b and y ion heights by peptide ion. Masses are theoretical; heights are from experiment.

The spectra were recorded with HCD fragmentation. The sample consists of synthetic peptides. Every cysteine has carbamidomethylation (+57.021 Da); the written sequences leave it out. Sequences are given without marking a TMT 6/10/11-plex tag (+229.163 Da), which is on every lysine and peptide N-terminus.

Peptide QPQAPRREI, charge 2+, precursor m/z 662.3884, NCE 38
<pre>
{"mz": 358.229, "int": 54} b1
{"mz": 417.246, "int": 9} y3
{"mz": 454.269, "int": 5} b6^2+
{"mz": 483.778, "int": 11} y8^2+
{"mz": 532.320, "int": 36} b7^2+
{"mz": 583.340, "int": 11} b3
{"mz": 596.841, "int": 12} b8^2+
{"mz": 654.377, "int": 100} b4
{"mz": 670.399, "int": 4} y5
{"mz": 907.531, "int": 5} b6
{"mz": 966.548, "int": 30} y8
</pre>

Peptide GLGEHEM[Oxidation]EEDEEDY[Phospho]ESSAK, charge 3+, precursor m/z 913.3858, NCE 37
<pre>
{"mz": 287.192, "int": 7} b1
{"mz": 362.203, "int": 72} b5^2+
{"mz": 376.276, "int": 67} y1
{"mz": 400.276, "int": 12} b2
{"mz": 426.724, "int": 92} b6^2+
{"mz": 447.313, "int": 56} y2
{"mz": 457.297, "int": 13} b3
{"mz": 500.242, "int": 52} b7^2+
{"mz": 534.345, "int": 58} y3
{"mz": 564.763, "int": 35} b8^2+
{"mz": 586.340, "int": 90} b4
{"mz": 621.377, "int": 100} y4
{"mz": 629.285, "int": 28} b9^2+
{"mz": 686.798, "int": 54} b10^2+
{"mz": 723.399, "int": 45} b5
{"mz": 750.419, "int": 46} y5
{"mz": 751.319, "int": 16} b11^2+
{"mz": 815.841, "int": 5} b12^2+
{"mz": 852.441, "int": 44} b6
{"mz": 873.354, "int": 21} b13^2+
{"mz": 993.449, "int": 24} y6
{"mz": 994.869, "int": 8} b14^2+
{"mz": 1108.476, "int": 29} y7
{"mz": 1481.588, "int": 9} y10
</pre>

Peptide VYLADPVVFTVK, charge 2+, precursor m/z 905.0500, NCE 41
<pre>
{"mz": 329.239, "int": 99} b1
{"mz": 376.276, "int": 63} y1
{"mz": 475.344, "int": 27} y2
{"mz": 492.302, "int": 96} b2
{"mz": 567.342, "int": 1} y8^2+
{"mz": 576.392, "int": 31} y3
{"mz": 605.386, "int": 49} b3
{"mz": 676.423, "int": 27} b4
{"mz": 723.460, "int": 31} y4
{"mz": 791.450, "int": 100} b5
{"mz": 822.529, "int": 16} y5
{"mz": 888.503, "int": 7} b6
{"mz": 921.597, "int": 2} y6
{"mz": 987.571, "int": 13} b7
{"mz": 1018.650, "int": 27} y7
{"mz": 1086.640, "int": 5} b8
{"mz": 1133.677, "int": 3} y8
{"mz": 1204.714, "int": 3} y9
{"mz": 1233.708, "int": 1} b9
{"mz": 1317.798, "int": 1} y10
</pre>

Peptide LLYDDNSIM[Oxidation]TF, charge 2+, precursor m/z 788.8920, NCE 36
<pre>
{"mz": 166.086, "int": 20} y1
{"mz": 267.134, "int": 20} y2
{"mz": 343.254, "int": 34} b1
{"mz": 414.169, "int": 6} y3
{"mz": 456.338, "int": 54} b2
{"mz": 619.402, "int": 36} b3
{"mz": 734.429, "int": 53} b4
{"mz": 849.456, "int": 86} b5
{"mz": 963.498, "int": 61} b6
{"mz": 1050.531, "int": 100} b7
{"mz": 1163.615, "int": 14} b8
</pre>

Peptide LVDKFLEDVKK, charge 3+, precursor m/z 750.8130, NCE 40
<pre>
{"mz": 343.254, "int": 88} b1
{"mz": 367.270, "int": 7} y2^2+
{"mz": 376.276, "int": 96} y1
{"mz": 416.805, "int": 81} y3^2+
{"mz": 442.323, "int": 33} b2
{"mz": 457.807, "int": 12} b4^2+
{"mz": 474.318, "int": 14} y4^2+
{"mz": 531.342, "int": 18} b5^2+
{"mz": 538.839, "int": 4} y5^2+
{"mz": 557.350, "int": 100} b3
{"mz": 587.884, "int": 8} b6^2+
{"mz": 595.381, "int": 9} y6^2+
{"mz": 652.405, "int": 5} b7^2+
{"mz": 668.916, "int": 7} y7^2+
{"mz": 709.918, "int": 29} b8^2+
{"mz": 733.534, "int": 22} y2
{"mz": 832.602, "int": 36} y3
{"mz": 847.545, "int": 31} y8^2+
{"mz": 905.058, "int": 9} y9^2+
{"mz": 914.608, "int": 10} b4
{"mz": 938.082, "int": 3} b10^2+
{"mz": 947.629, "int": 16} y4
{"mz": 954.592, "int": 12} y10^2+
{"mz": 1061.676, "int": 10} b5
{"mz": 1076.672, "int": 11} y5
{"mz": 1174.760, "int": 4} b6
{"mz": 1189.756, "int": 11} y6
{"mz": 1303.803, "int": 6} b7
{"mz": 1336.824, "int": 6} y7
{"mz": 1418.830, "int": 16} b8
{"mz": 1517.898, "int": 3} b9
</pre>

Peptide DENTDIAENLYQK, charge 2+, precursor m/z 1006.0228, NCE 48
<pre>
{"mz": 345.197, "int": 79} b1
{"mz": 376.276, "int": 31} y1
{"mz": 474.240, "int": 34} b2
{"mz": 504.334, "int": 13} y2
{"mz": 588.283, "int": 22} b3
{"mz": 667.398, "int": 8} y3
{"mz": 689.330, "int": 10} b4
{"mz": 780.482, "int": 2} y4
{"mz": 804.357, "int": 100} b5
{"mz": 894.525, "int": 1} y5
{"mz": 917.441, "int": 12} b6
{"mz": 988.478, "int": 9} b7
{"mz": 1117.521, "int": 6} b8
{"mz": 1231.564, "int": 4} b9
</pre>

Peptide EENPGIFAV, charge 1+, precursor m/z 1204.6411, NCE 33
<pre>
{"mz": 336.192, "int": 2} y3
{"mz": 359.213, "int": 25} b1
{"mz": 488.255, "int": 45} b2
{"mz": 602.298, "int": 100} b3
{"mz": 603.350, "int": 16} y6
{"mz": 699.351, "int": 13} b4
{"mz": 756.373, "int": 71} b5
{"mz": 869.457, "int": 65} b6
{"mz": 1016.525, "int": 35} b7
{"mz": 1087.562, "int": 21} b8
</pre>

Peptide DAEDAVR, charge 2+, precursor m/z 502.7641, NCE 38
<pre>
{"mz": 175.119, "int": 54} y1
{"mz": 345.197, "int": 47} b1
{"mz": 345.224, "int": 35} y3
{"mz": 416.234, "int": 6} b2
{"mz": 460.251, "int": 8} y4
{"mz": 545.277, "int": 9} b3
{"mz": 660.331, "int": 100} y6
{"mz": 731.341, "int": 39} b5
{"mz": 830.409, "int": 10} b6
</pre>

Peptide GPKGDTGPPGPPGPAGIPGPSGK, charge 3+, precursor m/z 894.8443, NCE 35
<pre>
{"mz": 287.192, "int": 1} b1
{"mz": 309.195, "int": 6} y4^2+
{"mz": 337.705, "int": 2} y5^2+
{"mz": 376.276, "int": 3} y1
{"mz": 386.232, "int": 12} y6^2+
{"mz": 433.297, "int": 5} y2
{"mz": 457.279, "int": 12} b5^2+
{"mz": 507.803, "int": 2} b6^2+
{"mz": 520.329, "int": 3} y3
{"mz": 536.314, "int": 14} b7^2+
{"mz": 584.840, "int": 28} b8^2+
{"mz": 617.382, "int": 10} y4
{"mz": 632.367, "int": 2} y12^2+
{"mz": 633.366, "int": 4} b9^2+
{"mz": 661.877, "int": 42} b10^2+
{"mz": 674.403, "int": 10} y5
{"mz": 680.893, "int": 22} y13^2+
{"mz": 710.403, "int": 14} b11^2+
{"mz": 741.502, "int": 1} b3
{"mz": 757.930, "int": 1} y15^2+
{"mz": 758.930, "int": 2} b12^2+
{"mz": 771.456, "int": 100} y6
{"mz": 787.441, "int": 19} b13^2+
{"mz": 806.456, "int": 8} y16^2+
{"mz": 871.486, "int": 11} b15^2+
{"mz": 884.540, "int": 3} y7
{"mz": 899.996, "int": 21} b16^2+
{"mz": 913.551, "int": 9} b5
{"mz": 941.562, "int": 5} y8
{"mz": 956.538, "int": 10} b17^2+
{"mz": 1012.599, "int": 2} y9
{"mz": 1014.598, "int": 4} b6
{"mz": 1071.620, "int": 14} b7
{"mz": 1109.652, "int": 6} y10
{"mz": 1166.673, "int": 5} y11
{"mz": 1168.673, "int": 5} b8
{"mz": 1263.726, "int": 13} y12
{"mz": 1265.725, "int": 1} b9
{"mz": 1322.747, "int": 20} b10
{"mz": 1360.779, "int": 4} y13
{"mz": 1417.800, "int": 2} y14
{"mz": 1419.800, "int": 1} b11
{"mz": 1514.853, "int": 3} y15
{"mz": 1573.874, "int": 2} b13
{"mz": 1912.069, "int": 1} b17
</pre>

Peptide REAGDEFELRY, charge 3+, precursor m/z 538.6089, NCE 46
<pre>
{"mz": 182.081, "int": 6} y1
{"mz": 193.639, "int": 12} b1^2+
{"mz": 258.161, "int": 5} b2^2+
{"mz": 293.679, "int": 3} b3^2+
{"mz": 322.190, "int": 3} b4^2+
{"mz": 338.182, "int": 7} y2
{"mz": 364.192, "int": 3} y5^2+
{"mz": 379.703, "int": 100} b5^2+
{"mz": 386.271, "int": 5} b1
{"mz": 444.225, "int": 51} b6^2+
{"mz": 451.266, "int": 31} y3
{"mz": 515.314, "int": 1} b2
{"mz": 517.759, "int": 15} b7^2+
{"mz": 580.309, "int": 15} y4
{"mz": 582.280, "int": 14} b8^2+
{"mz": 586.351, "int": 2} b3
{"mz": 643.372, "int": 5} b4
{"mz": 727.377, "int": 13} y5
{"mz": 758.399, "int": 26} b5
{"mz": 856.420, "int": 8} y6
{"mz": 887.442, "int": 18} b6
{"mz": 971.447, "int": 2} y7
{"mz": 1028.468, "int": 3} y8
{"mz": 1034.510, "int": 4} b7
{"mz": 1099.505, "int": 2} y9
{"mz": 1163.553, "int": 2} b8
{"mz": 1228.548, "int": 1} y10
</pre>

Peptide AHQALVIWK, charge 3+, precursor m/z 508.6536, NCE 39
<pre>
{"mz": 219.637, "int": 2} b2^2+
{"mz": 283.666, "int": 71} b3^2+
{"mz": 301.207, "int": 3} b1
{"mz": 319.185, "int": 100} b4^2+
{"mz": 375.727, "int": 21} b5^2+
{"mz": 376.276, "int": 21} y1
{"mz": 425.261, "int": 2} b6^2+
{"mz": 438.266, "int": 15} b2
{"mz": 562.355, "int": 24} y2
{"mz": 566.325, "int": 4} b3
{"mz": 637.362, "int": 7} b4
{"mz": 675.439, "int": 10} y3
{"mz": 750.446, "int": 4} b5
{"mz": 774.508, "int": 4} y4
{"mz": 849.514, "int": 2} b6
</pre>

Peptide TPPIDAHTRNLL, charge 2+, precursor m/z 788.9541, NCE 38
<pre>
{"mz": 132.102, "int": 2} y1
{"mz": 331.218, "int": 100} b1
{"mz": 470.254, "int": 2} y8^2+
{"mz": 481.269, "int": 6} b7^2+
{"mz": 515.330, "int": 5} y4
{"mz": 531.793, "int": 3} b8^2+
{"mz": 575.322, "int": 15} y10^2+
{"mz": 609.843, "int": 7} b9^2+
{"mz": 616.378, "int": 8} y5
{"mz": 623.849, "int": 50} y11^2+
{"mz": 638.407, "int": 2} b4
{"mz": 666.865, "int": 6} b10^2+
{"mz": 723.407, "int": 8} b11^2+
{"mz": 753.437, "int": 34} y6
{"mz": 824.474, "int": 90} y7
{"mz": 939.501, "int": 12} y8
{"mz": 961.530, "int": 3} b7
{"mz": 1052.585, "int": 6} y9
{"mz": 1149.637, "int": 21} y10
{"mz": 1246.690, "int": 79} y11
</pre>

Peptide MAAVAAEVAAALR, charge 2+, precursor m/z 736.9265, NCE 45
<pre>
{"mz": 175.119, "int": 100} y1
{"mz": 288.203, "int": 12} y2
{"mz": 359.240, "int": 10} y3
{"mz": 361.211, "int": 76} b1
{"mz": 430.277, "int": 11} y4
{"mz": 432.248, "int": 70} b2
{"mz": 501.314, "int": 11} y5
{"mz": 503.285, "int": 76} b3
{"mz": 600.383, "int": 27} y6
{"mz": 602.353, "int": 58} b4
{"mz": 673.390, "int": 60} b5
{"mz": 729.425, "int": 3} y7
{"mz": 744.428, "int": 35} b6
{"mz": 800.462, "int": 6} y8
{"mz": 871.500, "int": 11} y9
{"mz": 873.470, "int": 44} b7
{"mz": 970.568, "int": 7} y10
{"mz": 972.539, "int": 6} b8
{"mz": 1041.605, "int": 6} y11
{"mz": 1043.576, "int": 5} b9
{"mz": 1112.642, "int": 9} y12
{"mz": 1298.734, "int": 2} b12
</pre>

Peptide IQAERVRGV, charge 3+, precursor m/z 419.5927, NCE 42
<pre>
{"mz": 118.086, "int": 9} y1
{"mz": 175.108, "int": 8} y2
{"mz": 293.693, "int": 10} y5^2+
{"mz": 331.209, "int": 34} y3
{"mz": 343.254, "int": 100} b1
{"mz": 358.214, "int": 1} y6^2+
{"mz": 393.733, "int": 3} y7^2+
{"mz": 414.250, "int": 21} b5^2+
{"mz": 430.277, "int": 35} y4
{"mz": 457.762, "int": 15} y8^2+
{"mz": 463.785, "int": 10} b6^2+
{"mz": 471.313, "int": 59} b2
{"mz": 542.350, "int": 20} b3
{"mz": 570.346, "int": 10} b8^2+
{"mz": 586.378, "int": 2} y5
{"mz": 671.393, "int": 14} b4
{"mz": 715.421, "int": 1} y6
{"mz": 786.458, "int": 4} y7
{"mz": 914.517, "int": 2} y8
</pre>